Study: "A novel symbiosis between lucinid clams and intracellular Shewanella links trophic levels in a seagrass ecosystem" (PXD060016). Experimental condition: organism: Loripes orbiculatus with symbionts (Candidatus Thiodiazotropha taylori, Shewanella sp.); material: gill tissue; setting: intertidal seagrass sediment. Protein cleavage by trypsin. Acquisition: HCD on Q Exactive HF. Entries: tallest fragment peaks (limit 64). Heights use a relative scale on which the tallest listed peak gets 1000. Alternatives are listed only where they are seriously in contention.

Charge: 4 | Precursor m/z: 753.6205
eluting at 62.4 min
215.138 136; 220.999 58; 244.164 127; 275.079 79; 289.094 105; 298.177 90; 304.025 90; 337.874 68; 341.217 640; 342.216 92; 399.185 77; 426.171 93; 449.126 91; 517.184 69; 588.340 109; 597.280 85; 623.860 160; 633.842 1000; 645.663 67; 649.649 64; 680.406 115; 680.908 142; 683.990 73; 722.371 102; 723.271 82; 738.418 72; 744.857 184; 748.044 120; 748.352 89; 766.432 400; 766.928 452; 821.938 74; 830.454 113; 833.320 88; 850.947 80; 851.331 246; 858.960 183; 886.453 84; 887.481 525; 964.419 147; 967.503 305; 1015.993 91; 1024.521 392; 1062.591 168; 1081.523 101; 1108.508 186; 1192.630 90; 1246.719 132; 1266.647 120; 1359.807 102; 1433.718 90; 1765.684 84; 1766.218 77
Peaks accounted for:
- y2 +PK, 244.164
- y3 +P, 341.217
- y9, 1062.591
- y10^2+ +I, 588.340
- y11 +A, 1246.719
- y11^2+, 623.860
- y12 +I, 1359.807
- y12^2+, 680.406
- y14^2+ +GD, 766.432
- y15^2+ +Q, 830.454
- y16^2+ +G, 858.960
- y17^2+ +G, 887.481
- y18^2+ +C[Carbamidomethyl], 967.503
- y19^2+ +N, 1024.521
- b2 +IT, 215.138
- b6, 723.271
- b7 +Q, 851.331
- b8 +I, 964.419
- y15-17^2+, 821.938
- y19-17^2+, 1015.993
- b3-18, 298.177
- b7-18, 833.320
- internal NC[Carbamidomethyl], 275.079
- internal C[Carbamidomethyl]Q, 289.094
- internal C[Carbamidomethyl]C[Carbamidomethyl]Q, 449.126
- y12^2+ isotope, 680.908
- y14^2+ isotope, 766.928
Likeliest peptide: ITTSC[Carbamidomethyl]C[Carbamidomethyl]QINC[Carbamidomethyl]GGQGDIAINIQHTKPPK
Estimated confidence: 0.99
Monoisotopic mass: 3010.4423 Da
Explained intensity: 61%
Backbone bonds with an ion: 15 of 26
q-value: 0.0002
Source protein: Dissimilatory-type sulfite reductase subunit beta (dsrB, A0A9E4TSY2)
Protein positions: 168-194
Observed mass: 3010.453 Da
Order taken from the database: I1-T2, T3-C6, G14-D15, N19-K24, P26-K27